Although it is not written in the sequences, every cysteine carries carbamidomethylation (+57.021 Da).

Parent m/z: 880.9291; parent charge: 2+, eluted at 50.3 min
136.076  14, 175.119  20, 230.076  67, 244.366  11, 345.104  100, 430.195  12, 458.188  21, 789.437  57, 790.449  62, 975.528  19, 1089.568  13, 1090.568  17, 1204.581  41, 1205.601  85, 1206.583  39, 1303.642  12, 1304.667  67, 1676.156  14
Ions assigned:
y1: 175.119
b2: 230.076
b3: 345.104
a4: 430.195
b4: 458.188
y7: 789.437
y8: 975.528
y9: 1089.568
y9 iso1: 1090.568
y10: 1204.581
Candidate: NDDLVDNWGETTILR
Reliability: high
Alternatives: none close
Modified residues: none | Molecular formula: C75H117N21O28 | Calculated monoisotopic mass: 1759.8377 Da | Explained intensity: 55% | Bonds covered: 8 of 14 | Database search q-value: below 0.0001 | Protein: Bacterial bifunctional deaminase-reductase C-terminal domain-containing protein (RAM_17445, A0A9R0NWK7) | Taxon: Amycolatopsis mediterranei | Precursor neutral mass: 1759.844 Da | Order not fixed by the main ion series: N1-D2, G9-L14

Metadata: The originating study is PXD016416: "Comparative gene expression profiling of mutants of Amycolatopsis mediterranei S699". The biological source of the sample is Amycolatopsis mediterranei S699. Sample conditions: material: cells. Proteolysis was carried out with trypsin. Instrument | Q Exactive.